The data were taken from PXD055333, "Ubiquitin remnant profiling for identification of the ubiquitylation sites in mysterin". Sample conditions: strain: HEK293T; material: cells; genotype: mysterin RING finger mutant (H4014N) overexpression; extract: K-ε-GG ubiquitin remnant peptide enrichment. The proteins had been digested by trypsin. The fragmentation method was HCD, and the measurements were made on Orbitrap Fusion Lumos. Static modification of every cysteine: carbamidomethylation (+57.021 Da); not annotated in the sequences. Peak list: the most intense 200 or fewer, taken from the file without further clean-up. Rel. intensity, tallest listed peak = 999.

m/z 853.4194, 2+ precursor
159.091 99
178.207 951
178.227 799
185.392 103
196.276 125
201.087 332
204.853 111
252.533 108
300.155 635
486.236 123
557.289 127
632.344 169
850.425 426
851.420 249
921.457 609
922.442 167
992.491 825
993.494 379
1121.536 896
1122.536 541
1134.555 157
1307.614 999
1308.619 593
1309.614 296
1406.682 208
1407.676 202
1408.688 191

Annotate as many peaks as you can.
159.091	imm. W
201.087	b2
300.155	b3
486.236	internal VWEA
632.344	y4
850.425	y6
921.457	y7
992.491	y8
993.494	y8 iso1
1121.536	y9
1122.536	y9 iso1
1307.614	y10
1308.619	y10 iso1
1309.614	y10 iso2
1406.682	y11
1407.676	y11 iso1
1408.688	y11 iso2

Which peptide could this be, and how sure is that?
EAVVWEAASMSQK[GG]R (secure)

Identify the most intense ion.
The m/z 1307.614 peak is y10, meaning the last 10 residues (WEAASMSQKR), charge 1+.

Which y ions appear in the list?
y4, y6, y7, y8, y9, y10 and y11.

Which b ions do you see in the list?
b2 and b3.

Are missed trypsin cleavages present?
It has none.